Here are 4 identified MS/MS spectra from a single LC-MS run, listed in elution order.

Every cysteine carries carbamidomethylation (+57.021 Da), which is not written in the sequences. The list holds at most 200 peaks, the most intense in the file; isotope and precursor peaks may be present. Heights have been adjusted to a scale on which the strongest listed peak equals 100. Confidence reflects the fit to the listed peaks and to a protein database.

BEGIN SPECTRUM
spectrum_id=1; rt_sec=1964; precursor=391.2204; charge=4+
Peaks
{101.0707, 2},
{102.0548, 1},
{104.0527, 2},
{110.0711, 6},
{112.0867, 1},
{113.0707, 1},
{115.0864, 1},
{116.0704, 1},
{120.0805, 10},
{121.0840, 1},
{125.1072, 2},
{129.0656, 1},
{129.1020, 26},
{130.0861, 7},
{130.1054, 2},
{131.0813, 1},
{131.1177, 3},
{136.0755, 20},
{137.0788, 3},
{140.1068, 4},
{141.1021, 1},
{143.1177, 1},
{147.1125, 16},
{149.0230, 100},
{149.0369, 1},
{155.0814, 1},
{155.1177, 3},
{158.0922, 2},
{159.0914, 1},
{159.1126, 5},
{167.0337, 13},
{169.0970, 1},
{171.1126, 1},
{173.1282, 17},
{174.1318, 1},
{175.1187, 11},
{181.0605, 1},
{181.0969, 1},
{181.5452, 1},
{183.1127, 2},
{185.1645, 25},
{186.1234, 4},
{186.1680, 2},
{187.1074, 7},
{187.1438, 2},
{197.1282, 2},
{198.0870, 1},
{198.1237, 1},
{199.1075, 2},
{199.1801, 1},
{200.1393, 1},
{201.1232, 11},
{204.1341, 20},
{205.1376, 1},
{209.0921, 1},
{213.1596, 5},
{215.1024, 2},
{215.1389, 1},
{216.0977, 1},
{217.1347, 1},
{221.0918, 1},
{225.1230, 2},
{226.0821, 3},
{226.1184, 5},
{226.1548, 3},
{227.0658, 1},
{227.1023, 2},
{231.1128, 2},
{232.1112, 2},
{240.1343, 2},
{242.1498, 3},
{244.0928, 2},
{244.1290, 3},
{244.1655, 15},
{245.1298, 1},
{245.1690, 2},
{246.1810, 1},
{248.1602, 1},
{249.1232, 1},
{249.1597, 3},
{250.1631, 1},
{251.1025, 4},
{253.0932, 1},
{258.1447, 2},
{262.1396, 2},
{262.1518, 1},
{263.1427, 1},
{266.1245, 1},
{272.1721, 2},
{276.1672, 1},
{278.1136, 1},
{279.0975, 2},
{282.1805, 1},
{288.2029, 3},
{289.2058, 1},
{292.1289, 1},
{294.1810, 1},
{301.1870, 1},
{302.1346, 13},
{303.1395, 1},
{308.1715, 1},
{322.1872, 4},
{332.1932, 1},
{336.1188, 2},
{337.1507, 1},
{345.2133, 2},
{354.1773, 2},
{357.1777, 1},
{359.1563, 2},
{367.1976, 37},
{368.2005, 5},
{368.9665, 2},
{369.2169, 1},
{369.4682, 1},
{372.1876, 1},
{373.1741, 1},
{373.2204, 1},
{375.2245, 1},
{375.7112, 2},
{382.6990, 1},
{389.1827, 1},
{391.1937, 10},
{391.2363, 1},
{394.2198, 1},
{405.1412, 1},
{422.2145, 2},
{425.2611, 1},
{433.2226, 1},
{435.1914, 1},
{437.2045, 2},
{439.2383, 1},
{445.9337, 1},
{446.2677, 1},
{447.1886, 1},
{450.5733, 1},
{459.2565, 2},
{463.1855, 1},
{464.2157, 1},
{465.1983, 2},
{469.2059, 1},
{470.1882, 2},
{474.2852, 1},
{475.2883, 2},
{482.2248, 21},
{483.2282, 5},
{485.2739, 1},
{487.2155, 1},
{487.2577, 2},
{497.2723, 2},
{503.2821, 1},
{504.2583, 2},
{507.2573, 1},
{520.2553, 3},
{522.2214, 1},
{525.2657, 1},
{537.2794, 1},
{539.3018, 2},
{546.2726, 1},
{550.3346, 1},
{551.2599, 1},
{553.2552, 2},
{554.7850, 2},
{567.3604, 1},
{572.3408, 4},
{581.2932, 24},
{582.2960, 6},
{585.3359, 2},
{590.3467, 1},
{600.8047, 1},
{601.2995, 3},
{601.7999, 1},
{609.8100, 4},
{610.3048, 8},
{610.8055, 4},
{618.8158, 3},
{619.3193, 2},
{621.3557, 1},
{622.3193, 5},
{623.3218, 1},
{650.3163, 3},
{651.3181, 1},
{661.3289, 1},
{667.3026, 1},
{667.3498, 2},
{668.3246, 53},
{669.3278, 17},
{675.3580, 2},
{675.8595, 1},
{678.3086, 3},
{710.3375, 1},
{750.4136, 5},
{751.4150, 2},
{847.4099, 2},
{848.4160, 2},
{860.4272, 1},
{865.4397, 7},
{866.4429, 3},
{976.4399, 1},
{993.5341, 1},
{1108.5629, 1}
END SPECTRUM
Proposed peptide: LVIQDKN(deam)KYNTPK
Confidence in the match: 0.99
Could also be: nothing close
Elemental formula: C70H116N18O22 | Error: +0.9 ppm | Intensity explained: 29% | Observed mass: 1560.852 Da
Labelled peaks: y6-NH3(2+) (367.1976), y1-H2O (129.1020), a2 (185.1645), immonium Y (136.0755), y1 (147.1125), y2 (244.1655), y10-NH3(2+) (610.3048), y1-NH3 (130.0861), y7 (865.4397), y5 (622.3193), y6 (750.4136), b2 (213.1596), y10-H2O(2+) (609.8100), y10-NH3(2+) M+1 (610.8055), y2-H2O (226.1548), y7 M+1 (866.4429), immonium Y M+1 (137.0788), y10(2+) (618.8158), a2 M+1 (186.1680), y11(2+) (675.3580), y3 (345.2133), y4 (459.2565), y8(2+) (497.2723), immonium Q (101.0707), y9(2+) (554.7850), y10(2+) M+1 (619.3193), y1-H2O M+1 (130.1054), y6 M+1 (751.4150), y2 M+1 (245.1690), y6(2+) (375.7112), internal DKN(deam) (359.1563), y5 M+1 (623.3218), y9 (1108.5629), internal IQD (357.1777), y11(3+) (450.5733), internal QDK (372.1876), y8 (993.5341), y11(2+) M+1 (675.8595), y7(2+) (433.2226), internal KYNT (507.2573), y9-NH3(2+) (546.2726), internal QDKN(deam) (487.2155), internal IQDK (485.2739)

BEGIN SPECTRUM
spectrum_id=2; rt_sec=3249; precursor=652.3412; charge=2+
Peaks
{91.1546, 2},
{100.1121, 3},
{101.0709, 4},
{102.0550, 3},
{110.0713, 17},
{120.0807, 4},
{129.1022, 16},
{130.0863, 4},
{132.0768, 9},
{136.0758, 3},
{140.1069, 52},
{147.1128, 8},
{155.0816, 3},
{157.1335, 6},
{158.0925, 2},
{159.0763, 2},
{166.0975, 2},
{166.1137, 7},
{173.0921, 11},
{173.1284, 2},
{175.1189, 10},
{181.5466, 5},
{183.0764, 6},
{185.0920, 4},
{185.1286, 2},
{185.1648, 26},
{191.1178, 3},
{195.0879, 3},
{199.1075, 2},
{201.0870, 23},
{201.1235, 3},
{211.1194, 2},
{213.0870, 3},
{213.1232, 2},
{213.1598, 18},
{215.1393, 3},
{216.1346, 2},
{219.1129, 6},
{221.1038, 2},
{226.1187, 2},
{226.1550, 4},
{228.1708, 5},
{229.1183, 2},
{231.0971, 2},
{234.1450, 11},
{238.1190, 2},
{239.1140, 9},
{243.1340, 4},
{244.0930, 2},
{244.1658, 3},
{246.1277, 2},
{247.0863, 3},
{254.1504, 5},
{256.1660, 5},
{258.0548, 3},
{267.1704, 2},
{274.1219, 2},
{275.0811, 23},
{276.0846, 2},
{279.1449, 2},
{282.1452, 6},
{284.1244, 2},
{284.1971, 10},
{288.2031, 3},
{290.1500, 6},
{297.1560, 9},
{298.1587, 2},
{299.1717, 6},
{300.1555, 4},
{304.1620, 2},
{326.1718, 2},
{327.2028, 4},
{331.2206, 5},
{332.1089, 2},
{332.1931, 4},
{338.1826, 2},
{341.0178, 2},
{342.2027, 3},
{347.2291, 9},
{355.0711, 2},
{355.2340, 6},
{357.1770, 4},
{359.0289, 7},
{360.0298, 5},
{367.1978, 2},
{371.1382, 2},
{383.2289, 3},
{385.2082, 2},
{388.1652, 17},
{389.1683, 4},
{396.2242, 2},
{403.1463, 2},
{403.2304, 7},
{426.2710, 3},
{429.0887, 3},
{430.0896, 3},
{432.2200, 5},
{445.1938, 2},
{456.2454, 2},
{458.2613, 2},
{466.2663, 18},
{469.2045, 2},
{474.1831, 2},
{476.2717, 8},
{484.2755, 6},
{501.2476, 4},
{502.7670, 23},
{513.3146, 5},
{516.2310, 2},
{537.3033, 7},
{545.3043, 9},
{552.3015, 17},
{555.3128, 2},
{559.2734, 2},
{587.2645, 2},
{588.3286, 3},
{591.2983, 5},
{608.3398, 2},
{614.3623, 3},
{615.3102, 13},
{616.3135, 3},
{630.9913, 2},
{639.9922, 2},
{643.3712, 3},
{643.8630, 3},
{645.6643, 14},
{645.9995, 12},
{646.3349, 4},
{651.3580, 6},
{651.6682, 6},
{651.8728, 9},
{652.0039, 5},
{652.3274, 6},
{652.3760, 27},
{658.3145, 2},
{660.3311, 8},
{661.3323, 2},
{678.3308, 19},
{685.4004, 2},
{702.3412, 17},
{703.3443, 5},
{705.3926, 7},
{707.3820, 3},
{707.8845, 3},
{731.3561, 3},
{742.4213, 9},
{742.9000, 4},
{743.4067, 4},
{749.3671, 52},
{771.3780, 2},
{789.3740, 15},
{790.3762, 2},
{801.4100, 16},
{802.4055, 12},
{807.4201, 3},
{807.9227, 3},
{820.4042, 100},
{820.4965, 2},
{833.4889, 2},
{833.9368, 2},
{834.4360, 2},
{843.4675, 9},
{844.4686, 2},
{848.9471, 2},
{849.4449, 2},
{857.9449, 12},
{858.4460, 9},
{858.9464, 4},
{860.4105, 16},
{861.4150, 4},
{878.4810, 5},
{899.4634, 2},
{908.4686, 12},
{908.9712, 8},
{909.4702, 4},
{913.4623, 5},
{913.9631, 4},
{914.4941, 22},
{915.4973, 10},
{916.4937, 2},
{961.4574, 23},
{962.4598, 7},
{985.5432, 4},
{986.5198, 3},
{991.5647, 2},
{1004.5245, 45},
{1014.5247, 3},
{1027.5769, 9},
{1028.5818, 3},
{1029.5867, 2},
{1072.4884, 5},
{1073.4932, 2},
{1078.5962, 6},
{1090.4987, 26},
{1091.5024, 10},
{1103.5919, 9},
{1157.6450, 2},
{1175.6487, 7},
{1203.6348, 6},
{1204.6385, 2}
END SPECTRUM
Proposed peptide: EAVK(prop)AASDELSK
Confidence in the match: 0.90
Could also be: nothing close
Elemental formula: C55H94N14O22 | Error: +0.9 ppm | Intensity explained: 32% | Observed mass: 1302.668 Da
Labelled peaks: y8 (820.4042), y7 (749.3671), y9 (1004.5245), y9(2+) (502.7670), b2 (201.0870), y6 (678.3308), b4-H2O (466.2663), y10(2+) (552.3015), y1-H2O (129.1022), y2 (234.1450), a2 (173.0921), y3 (347.2291), y10 (1103.5919), y1 (147.1128), y4 (476.2717), b5-H2O (537.3033), b3-H2O (282.1452), b2-H2O (183.0764), internal AVK(prop) (355.2340), b4 (484.2755), y5 (591.2983), b3 (300.1555), internal K(prop)AA (327.2028), y1-NH3 (130.0863), y9-H2O (986.5198), internal AVK(prop)A (426.2710), y7-H2O (731.3561), a1 (102.0550), y4-H2O (458.2613), b6-H2O (608.3398), b5 (555.3128), internal ASDE (403.1463), internal SDEL (445.1938), internal SDE (332.1089), y2-H2O (216.1346)

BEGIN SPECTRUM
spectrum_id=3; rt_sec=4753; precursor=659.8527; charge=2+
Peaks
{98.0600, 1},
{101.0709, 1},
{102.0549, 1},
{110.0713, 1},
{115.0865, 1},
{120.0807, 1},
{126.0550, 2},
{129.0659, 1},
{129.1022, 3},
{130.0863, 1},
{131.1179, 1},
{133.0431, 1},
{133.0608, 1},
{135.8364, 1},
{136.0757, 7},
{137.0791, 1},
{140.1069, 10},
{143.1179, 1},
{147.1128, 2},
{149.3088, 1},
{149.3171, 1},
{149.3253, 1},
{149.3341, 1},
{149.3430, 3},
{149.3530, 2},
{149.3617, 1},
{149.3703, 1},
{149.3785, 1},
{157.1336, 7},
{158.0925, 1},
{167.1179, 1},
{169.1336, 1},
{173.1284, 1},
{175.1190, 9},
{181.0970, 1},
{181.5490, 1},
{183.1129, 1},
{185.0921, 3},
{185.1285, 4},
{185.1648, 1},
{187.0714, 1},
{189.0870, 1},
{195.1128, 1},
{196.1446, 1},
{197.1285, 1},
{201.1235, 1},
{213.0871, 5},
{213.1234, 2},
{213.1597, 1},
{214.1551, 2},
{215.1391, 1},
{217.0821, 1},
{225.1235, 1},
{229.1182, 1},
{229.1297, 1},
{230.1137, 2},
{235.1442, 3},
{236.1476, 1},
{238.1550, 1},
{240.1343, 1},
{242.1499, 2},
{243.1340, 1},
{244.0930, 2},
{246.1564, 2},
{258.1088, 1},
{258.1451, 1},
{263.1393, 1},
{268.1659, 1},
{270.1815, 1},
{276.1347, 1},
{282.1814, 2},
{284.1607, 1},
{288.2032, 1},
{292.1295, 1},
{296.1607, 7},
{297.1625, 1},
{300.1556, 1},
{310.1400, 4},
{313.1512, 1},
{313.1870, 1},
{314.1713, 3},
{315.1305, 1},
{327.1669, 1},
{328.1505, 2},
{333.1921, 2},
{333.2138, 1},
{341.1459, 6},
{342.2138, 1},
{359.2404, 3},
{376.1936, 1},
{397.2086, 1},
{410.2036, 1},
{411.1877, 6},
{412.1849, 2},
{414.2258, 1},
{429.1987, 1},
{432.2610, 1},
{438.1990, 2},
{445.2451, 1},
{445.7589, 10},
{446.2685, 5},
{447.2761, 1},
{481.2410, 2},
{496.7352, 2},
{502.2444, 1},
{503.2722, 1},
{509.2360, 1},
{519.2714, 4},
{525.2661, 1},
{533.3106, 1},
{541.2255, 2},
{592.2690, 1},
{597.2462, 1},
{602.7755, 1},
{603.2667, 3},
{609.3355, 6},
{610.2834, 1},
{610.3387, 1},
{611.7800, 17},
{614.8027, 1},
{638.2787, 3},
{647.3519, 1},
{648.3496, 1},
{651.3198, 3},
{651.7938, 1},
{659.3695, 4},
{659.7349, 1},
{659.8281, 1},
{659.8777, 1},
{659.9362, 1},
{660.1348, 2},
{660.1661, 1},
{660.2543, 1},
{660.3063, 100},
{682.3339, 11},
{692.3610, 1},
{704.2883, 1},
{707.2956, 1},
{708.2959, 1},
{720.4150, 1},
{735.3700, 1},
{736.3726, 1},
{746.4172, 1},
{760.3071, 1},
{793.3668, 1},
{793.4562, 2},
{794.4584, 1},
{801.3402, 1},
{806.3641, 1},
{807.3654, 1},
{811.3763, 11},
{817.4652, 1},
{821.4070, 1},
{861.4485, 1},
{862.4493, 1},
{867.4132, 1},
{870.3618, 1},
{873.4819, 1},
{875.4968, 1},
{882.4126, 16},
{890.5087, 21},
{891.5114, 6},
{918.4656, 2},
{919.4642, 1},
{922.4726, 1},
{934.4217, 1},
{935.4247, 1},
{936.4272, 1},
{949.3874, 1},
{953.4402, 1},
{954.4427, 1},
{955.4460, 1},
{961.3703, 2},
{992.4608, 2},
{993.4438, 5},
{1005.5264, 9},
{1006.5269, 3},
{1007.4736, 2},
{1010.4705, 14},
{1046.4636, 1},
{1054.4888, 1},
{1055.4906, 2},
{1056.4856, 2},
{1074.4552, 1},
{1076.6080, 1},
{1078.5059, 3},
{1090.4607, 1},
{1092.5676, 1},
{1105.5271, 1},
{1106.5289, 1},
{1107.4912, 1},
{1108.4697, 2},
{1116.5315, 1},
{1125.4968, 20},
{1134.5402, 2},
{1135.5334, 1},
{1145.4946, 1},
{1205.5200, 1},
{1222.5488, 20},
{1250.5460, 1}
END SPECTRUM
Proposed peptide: EK(prop)DPK(prop)YSALR
Confidence in the match: 0.90
Could also be: nothing close
Elemental formula: C59H95N15O19 | Error: -1.5 ppm | Intensity explained: 18% | Observed mass: 1317.691 Da
Labelled peaks: y7 (890.5087), y7(2+) (445.7589), y1 (175.1190), b2-H2O (296.1607), immonium Y (136.0757), y7 M+1 (891.5114), y5 (609.3355), b3-H2O (411.1877), y4 (446.2685), b2 (314.1713), y3 (359.2404), y6 (793.4562), y1-NH3 (158.0925), y5 M+1 (610.3387), b3 (429.1987), a1 (102.0549), y2 (288.2032), internal K(prop)DP (397.2086), y8(2+) (503.2722), immonium Y M+1 (137.0791), y7-NH3 (873.4819), y3-NH3 (342.2138), b5-H2O (692.3610), y6 M+1 (794.4584), b2-H2O M+1 (297.1625), y4 M+1 (447.2761), internal PK(prop)Y (445.2451)

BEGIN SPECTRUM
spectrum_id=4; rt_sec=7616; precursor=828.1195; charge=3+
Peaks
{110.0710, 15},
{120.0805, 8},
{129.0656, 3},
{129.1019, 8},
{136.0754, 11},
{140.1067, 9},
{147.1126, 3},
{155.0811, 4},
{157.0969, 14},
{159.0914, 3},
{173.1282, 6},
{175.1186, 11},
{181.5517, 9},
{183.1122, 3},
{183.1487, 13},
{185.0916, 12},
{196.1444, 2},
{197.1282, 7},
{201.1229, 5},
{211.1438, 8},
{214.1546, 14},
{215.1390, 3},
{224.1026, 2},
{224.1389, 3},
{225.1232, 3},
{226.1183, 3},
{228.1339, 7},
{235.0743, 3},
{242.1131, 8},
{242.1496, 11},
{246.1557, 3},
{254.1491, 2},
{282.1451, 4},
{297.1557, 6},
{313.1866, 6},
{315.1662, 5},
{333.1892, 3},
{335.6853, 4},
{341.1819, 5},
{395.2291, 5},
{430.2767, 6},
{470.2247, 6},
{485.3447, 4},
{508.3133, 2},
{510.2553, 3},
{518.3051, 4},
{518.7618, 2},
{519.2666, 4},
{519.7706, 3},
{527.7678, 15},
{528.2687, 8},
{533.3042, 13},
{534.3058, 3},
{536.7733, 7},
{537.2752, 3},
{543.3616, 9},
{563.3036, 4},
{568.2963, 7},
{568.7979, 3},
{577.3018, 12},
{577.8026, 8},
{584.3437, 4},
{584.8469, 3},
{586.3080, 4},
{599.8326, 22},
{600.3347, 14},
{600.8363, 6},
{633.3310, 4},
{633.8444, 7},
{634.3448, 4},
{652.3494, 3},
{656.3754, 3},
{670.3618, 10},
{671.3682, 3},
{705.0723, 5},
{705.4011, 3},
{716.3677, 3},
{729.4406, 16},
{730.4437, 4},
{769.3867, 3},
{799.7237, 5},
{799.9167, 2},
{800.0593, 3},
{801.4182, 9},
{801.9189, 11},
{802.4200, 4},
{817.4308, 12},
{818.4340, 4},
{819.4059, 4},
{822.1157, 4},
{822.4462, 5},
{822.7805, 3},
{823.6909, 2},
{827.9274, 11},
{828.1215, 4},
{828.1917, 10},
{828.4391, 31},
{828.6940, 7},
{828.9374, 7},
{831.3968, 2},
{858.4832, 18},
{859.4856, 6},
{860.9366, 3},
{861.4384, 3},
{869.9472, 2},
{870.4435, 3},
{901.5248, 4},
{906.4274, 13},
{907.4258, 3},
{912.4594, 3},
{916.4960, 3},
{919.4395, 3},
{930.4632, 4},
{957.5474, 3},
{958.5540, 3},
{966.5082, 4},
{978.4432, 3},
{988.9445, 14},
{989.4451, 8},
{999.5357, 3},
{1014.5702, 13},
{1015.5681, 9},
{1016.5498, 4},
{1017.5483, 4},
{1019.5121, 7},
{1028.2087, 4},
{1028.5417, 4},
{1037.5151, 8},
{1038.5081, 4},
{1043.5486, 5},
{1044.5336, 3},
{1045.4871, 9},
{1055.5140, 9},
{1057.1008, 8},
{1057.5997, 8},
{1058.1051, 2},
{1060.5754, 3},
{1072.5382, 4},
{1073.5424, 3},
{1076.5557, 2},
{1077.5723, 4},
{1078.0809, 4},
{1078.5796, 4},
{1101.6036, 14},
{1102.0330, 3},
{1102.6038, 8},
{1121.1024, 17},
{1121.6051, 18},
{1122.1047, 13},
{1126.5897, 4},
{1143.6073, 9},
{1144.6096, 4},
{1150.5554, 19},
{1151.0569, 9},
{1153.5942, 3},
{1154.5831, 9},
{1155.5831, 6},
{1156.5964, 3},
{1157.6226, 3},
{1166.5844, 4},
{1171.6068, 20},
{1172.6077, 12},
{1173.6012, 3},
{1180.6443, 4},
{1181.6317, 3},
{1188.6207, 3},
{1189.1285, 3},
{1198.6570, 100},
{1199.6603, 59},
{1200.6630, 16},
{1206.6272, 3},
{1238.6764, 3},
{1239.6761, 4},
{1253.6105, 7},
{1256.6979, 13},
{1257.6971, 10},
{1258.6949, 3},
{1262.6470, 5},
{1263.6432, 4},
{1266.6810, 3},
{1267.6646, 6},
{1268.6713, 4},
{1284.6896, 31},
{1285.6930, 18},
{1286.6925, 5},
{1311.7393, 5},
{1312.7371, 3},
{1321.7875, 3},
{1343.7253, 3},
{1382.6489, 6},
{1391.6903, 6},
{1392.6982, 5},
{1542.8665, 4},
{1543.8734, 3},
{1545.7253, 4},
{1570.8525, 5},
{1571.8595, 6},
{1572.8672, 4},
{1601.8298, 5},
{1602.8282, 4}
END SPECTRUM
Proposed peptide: QLSSSGRPTASVIPSGVEWIK(prop)AR
Confidence in the match: 0.90
Could also be: nothing close
Elemental formula: C109H180N32O34 | Error: +1.1 ppm | Intensity explained: 56% | Observed mass: 2481.337 Da
Labelled peaks: y10 (1198.6570), y10 M+1 (1199.6603), b13 (1284.6896), y10(2+) (599.8326), b12 (1171.6068), y6 (858.4832), b13 M+1 (1285.6930), y21(2+) M+1 (1121.6051), y21(2+) (1121.1024), y5 (729.4406), y10 M+2 (1200.6630), b11-H2O(2+) (527.7678), y10(2+) M+1 (600.3347), y9 (1101.6036), internal GV (157.0969), a2 (214.1546), y8 (1014.5702), y21(2+) M+2 (1122.1047), a13 (1256.6979), internal IP-CO (183.1487), b12-H2O(2+) (577.3018), internal PS (185.0916), b12 M+1 (1172.6077), y1 (175.1186), b2 (242.1496), a13 M+1 (1257.6971), b12-NH3 (1154.5831), y4 (543.3616), y8 M+1 (1015.5681), a12 (1143.6073), b11-NH3 (1055.5140), internal GV-CO (129.1019), internal PSG (242.1131), y9 M+1 (1102.6038), b12-H2O(2+) M+1 (577.8026), b11-H2O(2+) M+1 (528.2687), internal IP (211.1438), b13-H2O(2+) (633.8444), b11(2+) (536.7733), y6 M+1 (859.4856), internal PSGVE (470.2247), b13-NH3 (1267.6646), internal LS-CO (173.1282), b12-NH3 M+1 (1155.5831), y3 (430.2767), y10(2+) M+2 (600.8363), internal LS (201.1229), b13 M+2 (1286.6925), prec-H2O(3+) M+1 (822.4462), y11 (1311.7393), internal PSGV (341.1819), y5 M+1 (730.4437), b13-H2O(2+) M+1 (634.3448), b13-NH3 M+1 (1268.6713), a12 M+1 (1144.6096), b11 (1072.5382), prec(3+) (828.1215), y10-H2O (1180.6443), prec-H2O(3+) (822.1157), b12(2+) (586.3080), internal LS-H2O (183.1122), prec-H2O(3+) M+2 (822.7805), y11(2+) (656.3754), y7 (957.5474), y11 M+1 (1312.7371), b7 (716.3677), a13 M+2 (1258.6949), b11(2+) M+1 (537.2752), b13-H2O (1266.6810), b12-NH3 M+2 (1156.5964), b2-H2O (224.1389), immonium W (159.0914), b12-H2O (1153.5942), y7 M+1 (958.5540), b11 M+1 (1073.5424), y10-NH3 (1181.6317), b2-NH3 (225.1232), b12 M+2 (1173.6012), y2 (246.1557), internal PSG-H2O (224.1026)

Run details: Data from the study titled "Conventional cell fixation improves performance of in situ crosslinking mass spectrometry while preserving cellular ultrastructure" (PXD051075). Species in the dataset: Escherichia coli and Homo sapiens. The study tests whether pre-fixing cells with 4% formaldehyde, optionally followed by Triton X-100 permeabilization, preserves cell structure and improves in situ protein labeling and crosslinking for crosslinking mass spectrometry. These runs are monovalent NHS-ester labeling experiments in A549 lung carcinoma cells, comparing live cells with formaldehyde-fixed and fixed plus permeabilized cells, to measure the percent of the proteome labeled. The sample: strain: A549; material: cells; treatment: no fixation; dose: 1 mM labeling reagent; time: 30 min labeling; medium: Ham's F-12K with 10% FBS. The peptides result from digestion with trypsin. MS/MS on Orbitrap Eclipse, fragmentation by HCD.